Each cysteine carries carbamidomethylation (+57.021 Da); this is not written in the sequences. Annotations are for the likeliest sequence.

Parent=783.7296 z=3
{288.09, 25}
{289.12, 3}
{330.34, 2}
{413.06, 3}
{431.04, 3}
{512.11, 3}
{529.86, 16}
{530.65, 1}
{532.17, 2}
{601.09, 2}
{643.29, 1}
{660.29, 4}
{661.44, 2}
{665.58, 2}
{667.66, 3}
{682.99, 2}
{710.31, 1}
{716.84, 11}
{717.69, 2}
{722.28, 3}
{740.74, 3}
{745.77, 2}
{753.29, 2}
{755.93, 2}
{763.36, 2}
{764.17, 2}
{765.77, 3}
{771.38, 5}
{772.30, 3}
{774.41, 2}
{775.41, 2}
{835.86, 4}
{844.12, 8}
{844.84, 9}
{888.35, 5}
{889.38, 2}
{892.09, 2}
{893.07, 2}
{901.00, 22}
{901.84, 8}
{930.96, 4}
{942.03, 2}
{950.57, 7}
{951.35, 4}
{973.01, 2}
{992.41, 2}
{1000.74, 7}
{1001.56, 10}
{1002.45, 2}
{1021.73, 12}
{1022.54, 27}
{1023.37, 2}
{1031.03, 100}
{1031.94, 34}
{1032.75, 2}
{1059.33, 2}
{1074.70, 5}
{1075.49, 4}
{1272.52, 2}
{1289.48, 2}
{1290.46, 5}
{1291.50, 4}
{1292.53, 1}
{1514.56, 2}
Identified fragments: y2 +LR = 288.09 | y4 +ED = 532.17 | y5 +K = 660.29 | y7 +ID = 888.35 | y8 +I = 1001.56 | y9++ +G = 529.86 | y15++ = 901.00 | y16++ +V = 950.57 | y18++ +FT = 1074.70 | y18+++ = 716.84 | b11 = 1290.46 | b18++ = 1031.03 | b4-H2O = 431.04 | b11-H2O = 1272.52 | b18-H2O++ = 1021.73 | b15++ or y14++ = 844.84 | y7 iso1 = 889.38 | y8 iso1 = 1002.45 | b11 iso1 = 1291.50
Plausible peptides:
1) EAFTVIDQN(deam)RDGIIDKEDLR with an M+1 precursor, 50%
2) EAFTVIDQ(deam)NRDGIIDKEDLR with an M+1 precursor, 40%
Precursor neutral mass: 2348.167 Da (M+1 peak)

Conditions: Digestion: trypsin. The technique used to fragment the peptides was CID. Fragment tolerance: 0.5 m/z.